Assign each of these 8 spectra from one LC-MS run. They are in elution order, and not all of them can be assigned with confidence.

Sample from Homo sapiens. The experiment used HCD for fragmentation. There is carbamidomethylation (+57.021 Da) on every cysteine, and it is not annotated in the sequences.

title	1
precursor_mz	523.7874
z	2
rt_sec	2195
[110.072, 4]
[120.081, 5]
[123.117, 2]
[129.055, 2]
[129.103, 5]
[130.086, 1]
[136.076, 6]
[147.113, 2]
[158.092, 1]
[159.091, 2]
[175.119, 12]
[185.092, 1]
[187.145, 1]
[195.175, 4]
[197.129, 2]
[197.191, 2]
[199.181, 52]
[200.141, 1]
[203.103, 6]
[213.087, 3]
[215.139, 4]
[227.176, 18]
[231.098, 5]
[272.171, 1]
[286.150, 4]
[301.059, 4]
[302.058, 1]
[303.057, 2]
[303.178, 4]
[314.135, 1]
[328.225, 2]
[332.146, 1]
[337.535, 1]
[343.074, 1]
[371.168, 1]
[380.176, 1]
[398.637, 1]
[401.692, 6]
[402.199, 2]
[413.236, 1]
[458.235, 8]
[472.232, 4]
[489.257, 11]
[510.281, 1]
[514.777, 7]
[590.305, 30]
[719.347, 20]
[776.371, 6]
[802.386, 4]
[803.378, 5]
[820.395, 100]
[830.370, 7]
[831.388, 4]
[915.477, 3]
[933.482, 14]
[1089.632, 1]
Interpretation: LLTETWQR
Probability: 0.99
Measured neutral mass: 1045.560 Da
Fragment annotation:
| m/z | ion |
|---|---|
| 175.119 | y1 |
| 303.178 | y2 |
| 489.257 | y3 |
| 590.305 | y4 |
| 719.347 | y5 |
| 820.395 | y6 |
| 933.482 | y7 |
| 227.176 | b2 |
| 328.225 | b3 |
| 158.092 | y1-NH3 |
| 286.150 | y2-NH3 |
| 472.232 | y3-NH3 |
| 802.386 | y6-H2O |
| 401.692 | y6-H2O^2 |
| 915.477 | y7-H2O |
| 458.235 | y7-H2O^2 |
| 199.181 | a2 |
| 514.777 | p-H2O^2 |
| 187.145 | internal-LT-CO |
| 197.129 | internal-LT-H2O |
| 203.103 | internal-TE-CO |
| 213.087 | internal-TE-H2O |
| 215.139 | internal-LT |
| 231.098 | internal-TE |
| 314.135 | internal-TET-H2O |
| 332.146 | internal-TET |
| 159.091 | imm. W |

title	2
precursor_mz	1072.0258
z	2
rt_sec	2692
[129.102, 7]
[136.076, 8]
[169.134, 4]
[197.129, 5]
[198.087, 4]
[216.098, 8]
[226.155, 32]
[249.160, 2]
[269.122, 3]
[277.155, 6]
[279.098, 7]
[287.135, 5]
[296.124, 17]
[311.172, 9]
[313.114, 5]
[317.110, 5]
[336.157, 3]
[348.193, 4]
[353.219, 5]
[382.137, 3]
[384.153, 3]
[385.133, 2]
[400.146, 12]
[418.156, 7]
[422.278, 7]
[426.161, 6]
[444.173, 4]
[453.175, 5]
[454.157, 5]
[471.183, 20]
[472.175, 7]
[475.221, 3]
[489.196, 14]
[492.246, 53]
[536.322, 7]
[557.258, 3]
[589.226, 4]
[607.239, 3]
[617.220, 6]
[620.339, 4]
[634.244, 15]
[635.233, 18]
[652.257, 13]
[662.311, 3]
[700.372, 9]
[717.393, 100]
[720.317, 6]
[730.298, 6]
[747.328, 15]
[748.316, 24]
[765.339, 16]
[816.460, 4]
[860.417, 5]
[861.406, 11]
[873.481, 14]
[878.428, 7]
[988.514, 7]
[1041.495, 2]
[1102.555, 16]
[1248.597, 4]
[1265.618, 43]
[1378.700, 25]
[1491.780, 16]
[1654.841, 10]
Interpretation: SN(+0.98)NTAYLIYNDGVPKPVNY
Probability: 0.55
Other possibilities: SNN(+0.98)TAYLIYNDGVPKPVNY, probability 0.40
Positional isomers that this scan does not fully resolve.
Measured neutral mass: 2142.037 Da
Fragment annotation under the best match:
| m/z | ion |
|---|---|
| 296.124 | y2 |
| 492.246 | y4 |
| 620.339 | y5 |
| 717.393 | y6 |
| 816.460 | y7 |
| 873.481 | y8 |
| 988.514 | y9 |
| 1102.555 | y10 |
| 1265.618 | y11 |
| 1378.700 | y12 |
| 1491.780 | y13 |
| 1654.841 | y14 |
| 317.110 | b3 |
| 418.156 | b4 |
| 489.196 | b5 |
| 652.257 | b6 |
| 765.339 | b7 |
| 878.428 | b8 |
| 1041.495 | b9 |
| 279.098 | y2-NH3 |
| 475.221 | y4-NH3 |
| 700.372 | y6-NH3 |
| 1248.597 | y11-NH3 |
| 400.146 | b4-H2O |
| 471.183 | b5-H2O |
| 472.175 | b5-NH3 |
| 634.244 | b6-H2O |
| 635.233 | b6-NH3 |
| 747.328 | b7-H2O |
| 748.316 | b7-NH3 |
| 860.417 | b8-H2O |
| 861.406 | b8-NH3 |
| 169.134 | internal-VP-CO |
| 197.129 | internal-VP |
| 198.087 | internal-NT-H2O |
| 216.098 | internal-NT |
| 226.155 | internal-PK |
| 249.160 | internal-YL-CO |
| 269.122 | internal-NTA-H2O |
| 277.155 | internal-YL |
| 287.135 | internal-NTA |
| 311.172 | internal-PVN |
| 336.157 | internal-TAY |
| 348.193 | internal-AYL |
| 422.278 | internal-VPKP |
| 536.322 | internal-PKPVN |
| 136.076 | imm. Y |

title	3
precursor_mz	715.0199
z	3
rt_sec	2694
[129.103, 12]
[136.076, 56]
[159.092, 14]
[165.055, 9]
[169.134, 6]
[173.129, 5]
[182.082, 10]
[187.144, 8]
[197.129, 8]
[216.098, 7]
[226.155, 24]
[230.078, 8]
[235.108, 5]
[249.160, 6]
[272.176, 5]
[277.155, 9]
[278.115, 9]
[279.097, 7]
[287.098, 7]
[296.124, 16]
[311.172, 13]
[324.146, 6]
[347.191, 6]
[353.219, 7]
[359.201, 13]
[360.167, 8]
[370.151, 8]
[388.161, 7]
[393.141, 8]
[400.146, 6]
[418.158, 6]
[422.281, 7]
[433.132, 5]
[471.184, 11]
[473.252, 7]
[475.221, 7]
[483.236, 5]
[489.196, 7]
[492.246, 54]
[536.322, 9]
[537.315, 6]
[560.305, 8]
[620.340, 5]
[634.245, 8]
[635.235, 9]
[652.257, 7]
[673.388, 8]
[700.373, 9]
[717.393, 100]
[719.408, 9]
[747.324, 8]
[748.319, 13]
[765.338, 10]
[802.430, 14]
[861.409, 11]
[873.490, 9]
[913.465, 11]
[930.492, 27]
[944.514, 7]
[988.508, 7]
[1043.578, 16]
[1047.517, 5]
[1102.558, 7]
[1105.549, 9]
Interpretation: SN(+0.98)NTAYLIYNDGVPKPVNY
Probability: 0.60
Other possibilities: SNN(+0.98)TAYLIYNDGVPKPVNY, probability 0.35
Positional isomers that this scan does not fully resolve.
Measured neutral mass: 2142.038 Da
Fragment annotation under the best match:
| m/z | ion |
|---|---|
| 182.082 | y1 |
| 296.124 | y2 |
| 492.246 | y4 |
| 620.340 | y5 |
| 717.393 | y6 |
| 359.201 | y6^2 |
| 873.490 | y8 |
| 988.508 | y9 |
| 1102.558 | y10 |
| 418.158 | b4 |
| 489.196 | b5 |
| 652.257 | b6 |
| 765.338 | b7 |
| 278.115 | y2-H2O |
| 279.097 | y2-NH3 |
| 475.221 | y4-NH3 |
| 700.373 | y6-NH3 |
| 400.146 | b4-H2O |
| 471.184 | b5-H2O |
| 634.245 | b6-H2O |
| 635.235 | b6-NH3 |
| 747.324 | b7-H2O |
| 748.319 | b7-NH3 |
| 861.409 | b8-NH3 |
| 169.134 | internal-VP-CO |
| 197.129 | internal-VP |
| 216.098 | internal-NT |
| 226.155 | internal-PK |
| 230.078 | internal-N(+0.98)N |
| 235.108 | internal-AY |
| 249.160 | internal-YL-CO |
| 277.155 | internal-YL |
| 287.098 | internal-NDG |
| 311.172 | internal-PVN |
| 393.141 | internal-YND |
| 536.322 | internal-PKPVN |
| 136.076 | imm. Y |

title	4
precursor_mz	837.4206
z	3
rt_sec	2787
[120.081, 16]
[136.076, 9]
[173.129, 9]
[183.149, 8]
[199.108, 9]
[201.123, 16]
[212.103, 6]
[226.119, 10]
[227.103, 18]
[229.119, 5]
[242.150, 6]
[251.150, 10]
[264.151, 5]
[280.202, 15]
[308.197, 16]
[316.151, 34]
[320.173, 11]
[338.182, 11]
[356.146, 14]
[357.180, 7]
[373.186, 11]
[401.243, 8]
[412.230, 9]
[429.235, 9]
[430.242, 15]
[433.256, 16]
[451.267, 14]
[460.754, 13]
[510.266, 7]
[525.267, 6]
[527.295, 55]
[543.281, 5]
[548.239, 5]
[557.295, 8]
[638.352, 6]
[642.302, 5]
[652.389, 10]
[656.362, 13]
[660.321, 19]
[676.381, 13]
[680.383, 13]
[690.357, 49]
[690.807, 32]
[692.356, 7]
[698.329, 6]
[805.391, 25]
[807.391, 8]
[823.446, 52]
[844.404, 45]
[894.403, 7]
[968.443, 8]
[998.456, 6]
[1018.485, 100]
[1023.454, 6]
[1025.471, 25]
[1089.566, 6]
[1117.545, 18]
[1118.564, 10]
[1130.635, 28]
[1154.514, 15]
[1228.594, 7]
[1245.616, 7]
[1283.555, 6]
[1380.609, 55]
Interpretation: IHSIPQFPPIPEEGYDYPPTGR
Probability: 0.99
Measured neutral mass: 2509.240 Da
Fragment annotation:
| m/z | ion |
|---|---|
| 430.242 | y4 |
| 527.295 | y5 |
| 264.151 | y5^2 |
| 690.357 | y6 |
| 805.391 | y7 |
| 968.443 | y8 |
| 1025.471 | y9 |
| 1154.514 | y10 |
| 1283.555 | y11 |
| 1380.609 | y12 |
| 690.807 | y12^2 |
| 844.404 | y15^2 |
| 251.150 | b2 |
| 338.182 | b3 |
| 451.267 | b4 |
| 676.381 | b6 |
| 823.446 | b7 |
| 412.230 | b7^2 |
| 460.754 | b8^2 |
| 1130.635 | b10 |
| 510.266 | y5-NH3 |
| 320.173 | b3-H2O |
| 433.256 | b4-H2O |
| 173.129 | internal-SI-CO |
| 199.108 | internal-PT |
| 201.123 | internal-SI |
| 226.119 | internal-PQ |
| 227.103 | internal-PE |
| 308.197 | internal-PPI |
| 356.146 | internal-PEE |
| 373.186 | internal-PQF |
| 680.383 | internal-PQFPPI |
| 120.081 | imm. F |
| 136.076 | imm. Y |

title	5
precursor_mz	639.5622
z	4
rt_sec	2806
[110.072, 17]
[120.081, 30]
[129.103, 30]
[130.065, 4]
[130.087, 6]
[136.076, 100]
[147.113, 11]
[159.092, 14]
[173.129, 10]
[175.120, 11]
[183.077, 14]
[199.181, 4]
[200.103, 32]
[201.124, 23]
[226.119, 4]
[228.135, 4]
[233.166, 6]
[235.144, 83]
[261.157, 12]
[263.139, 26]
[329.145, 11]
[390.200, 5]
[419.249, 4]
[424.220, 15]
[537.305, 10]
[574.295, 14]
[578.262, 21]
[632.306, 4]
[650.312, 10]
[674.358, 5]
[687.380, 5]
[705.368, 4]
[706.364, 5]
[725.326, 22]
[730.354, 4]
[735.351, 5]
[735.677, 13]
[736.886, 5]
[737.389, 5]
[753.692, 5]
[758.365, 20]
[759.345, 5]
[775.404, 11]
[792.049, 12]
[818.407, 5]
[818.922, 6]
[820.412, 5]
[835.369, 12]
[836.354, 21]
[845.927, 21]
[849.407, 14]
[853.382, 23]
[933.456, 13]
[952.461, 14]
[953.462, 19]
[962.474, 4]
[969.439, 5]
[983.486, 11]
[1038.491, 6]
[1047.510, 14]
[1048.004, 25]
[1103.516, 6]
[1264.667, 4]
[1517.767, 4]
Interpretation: YVAQEVDDYHAFQTLTHIYNK
Probability: 0.99
Measured neutral mass: 2554.220 Da
Fragment annotation:
| m/z | ion |
|---|---|
| 147.113 | y1 |
| 261.157 | y2 |
| 424.220 | y3 |
| 537.305 | y4 |
| 674.358 | y5 |
| 775.404 | y6 |
| 1264.667 | y10 |
| 736.886 | y12^2 |
| 818.407 | y13^2 |
| 933.456 | y15^2 |
| 1047.510 | y17^2 |
| 263.139 | b2 |
| 129.103 | y1-H2O |
| 130.087 | y1-NH3 |
| 1038.491 | y17-H2O^2 |
| 235.144 | a2 |
| 200.103 | internal-AQ |
| 329.145 | internal-AQE |
| 110.072 | imm. H |
| 120.081 | imm. F |
| 136.076 | imm. Y |
| 737.389 | y12^2 isotope |
| 1048.004 | y17^2 isotope |

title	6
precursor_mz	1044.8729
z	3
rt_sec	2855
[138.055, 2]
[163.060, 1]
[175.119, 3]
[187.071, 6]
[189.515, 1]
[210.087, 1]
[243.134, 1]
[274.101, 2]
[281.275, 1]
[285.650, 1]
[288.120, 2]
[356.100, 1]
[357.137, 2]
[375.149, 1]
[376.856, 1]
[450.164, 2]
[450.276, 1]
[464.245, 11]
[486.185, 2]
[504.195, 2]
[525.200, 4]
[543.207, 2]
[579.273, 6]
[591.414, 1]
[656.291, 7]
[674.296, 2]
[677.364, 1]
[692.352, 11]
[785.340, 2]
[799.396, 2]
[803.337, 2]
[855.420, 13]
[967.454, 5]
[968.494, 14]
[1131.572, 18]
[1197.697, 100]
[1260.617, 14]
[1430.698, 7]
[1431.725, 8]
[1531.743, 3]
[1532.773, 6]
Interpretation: (+43.01)-YKLPKRQNKESGETGLEYLYLDSTTR
Probability: 0.90
Measured neutral mass: 3131.597 Da
Fragment annotation:
| m/z | ion |
|---|---|
| 175.119 | y1 |
| 464.245 | y4 |
| 579.273 | y5 |
| 692.352 | y6 |
| 855.420 | y7 |
| 968.494 | y8 |
| 1131.572 | y9 |
| 1260.617 | y10 |
| 1430.698 | y12 |
| 1531.743 | y13 |
| 967.454 | y17^2 |
| 274.101 | internal-ESG |
| 288.120 | internal-GET |
| 375.149 | internal-SGET |

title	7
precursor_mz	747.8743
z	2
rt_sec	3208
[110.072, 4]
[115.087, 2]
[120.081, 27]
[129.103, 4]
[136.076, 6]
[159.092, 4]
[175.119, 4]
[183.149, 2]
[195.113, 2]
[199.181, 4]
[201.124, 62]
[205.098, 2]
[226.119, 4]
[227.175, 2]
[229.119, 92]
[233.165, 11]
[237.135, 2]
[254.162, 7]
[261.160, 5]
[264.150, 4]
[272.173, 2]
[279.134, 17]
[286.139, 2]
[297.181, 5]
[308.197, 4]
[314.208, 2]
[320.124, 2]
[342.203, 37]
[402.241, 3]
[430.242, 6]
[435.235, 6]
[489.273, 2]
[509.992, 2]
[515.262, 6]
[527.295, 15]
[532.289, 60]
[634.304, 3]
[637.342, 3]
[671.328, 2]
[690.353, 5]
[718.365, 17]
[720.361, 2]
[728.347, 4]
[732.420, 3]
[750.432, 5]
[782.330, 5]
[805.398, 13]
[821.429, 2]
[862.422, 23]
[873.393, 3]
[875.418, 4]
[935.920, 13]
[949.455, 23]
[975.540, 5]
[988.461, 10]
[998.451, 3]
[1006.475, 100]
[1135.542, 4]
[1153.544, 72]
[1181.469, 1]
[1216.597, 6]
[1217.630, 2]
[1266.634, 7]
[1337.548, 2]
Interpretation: DLLFGSGSWPRPY
Probability: 0.99
Measured neutral mass: 1493.734 Da
Fragment annotation:
| m/z | ion |
|---|---|
| 279.134 | y2 |
| 435.235 | y3 |
| 532.289 | y4 |
| 718.365 | y5 |
| 805.398 | y6 |
| 862.422 | y7 |
| 949.455 | y8 |
| 1006.475 | y9 |
| 1153.544 | y10 |
| 1266.634 | y11 |
| 229.119 | b2 |
| 342.203 | b3 |
| 489.273 | b4 |
| 690.353 | b7 |
| 515.262 | y4-NH3 |
| 988.461 | y9-H2O |
| 1135.542 | y10-H2O |
| 201.124 | a2 |
| 314.208 | a3 |
| 199.181 | internal-LL-CO |
| 205.098 | internal-FG |
| 227.175 | internal-LL |
| 233.165 | internal-LF-CO |
| 254.162 | internal-PR |
| 261.160 | internal-LF |
| 120.081 | imm. F |
| 136.076 | imm. Y |
| 159.092 | imm. W |

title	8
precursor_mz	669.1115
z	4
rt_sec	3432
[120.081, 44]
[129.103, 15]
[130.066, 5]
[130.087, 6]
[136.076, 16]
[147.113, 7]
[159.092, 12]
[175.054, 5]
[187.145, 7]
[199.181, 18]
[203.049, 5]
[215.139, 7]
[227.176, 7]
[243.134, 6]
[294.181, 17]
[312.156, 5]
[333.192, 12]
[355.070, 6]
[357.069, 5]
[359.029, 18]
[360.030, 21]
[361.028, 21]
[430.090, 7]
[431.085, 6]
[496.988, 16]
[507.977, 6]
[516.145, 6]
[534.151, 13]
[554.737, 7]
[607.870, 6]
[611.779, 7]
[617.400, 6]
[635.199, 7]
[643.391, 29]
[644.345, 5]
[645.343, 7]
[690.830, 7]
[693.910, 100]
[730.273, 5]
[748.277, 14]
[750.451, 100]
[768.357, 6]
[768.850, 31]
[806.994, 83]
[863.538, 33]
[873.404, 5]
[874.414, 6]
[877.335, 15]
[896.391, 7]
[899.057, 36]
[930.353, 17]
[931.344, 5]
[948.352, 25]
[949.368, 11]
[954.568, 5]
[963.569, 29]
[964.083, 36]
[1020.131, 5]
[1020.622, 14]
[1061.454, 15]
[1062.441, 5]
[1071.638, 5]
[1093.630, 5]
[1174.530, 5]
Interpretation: (+42.01)-CESDTLEALLLTASERPKPLLFK
Probability: 0.99
Measured neutral mass: 2672.417 Da
Fragment annotation:
| m/z | ion |
|---|---|
| 147.113 | y1 |
| 294.181 | y2 |
| 617.400 | y5 |
| 607.870 | y10^2 |
| 643.391 | y11^2 |
| 693.910 | y12^2 |
| 750.451 | y13^2 |
| 806.994 | y14^2 |
| 863.538 | y15^2 |
| 899.057 | y16^2 |
| 963.569 | y17^2 |
| 1020.131 | y18^2 |
| 203.049 | b1 |
| 534.151 | b4 |
| 635.199 | b5 |
| 748.277 | b6 |
| 877.335 | b7 |
| 948.352 | b8 |
| 1061.454 | b9 |
| 1174.530 | b10 |
| 129.103 | y1-H2O |
| 130.087 | y1-NH3 |
| 954.568 | y17-H2O^2 |
| 516.145 | b4-H2O |
| 730.273 | b6-H2O |
| 930.353 | b8-H2O |
| 175.054 | a1 |
| 187.145 | internal-TL-CO |
| 199.181 | internal-LL-CO |
| 215.139 | internal-TL |
| 227.176 | internal-LL |
| 243.134 | internal-LE |
| 120.081 | imm. F |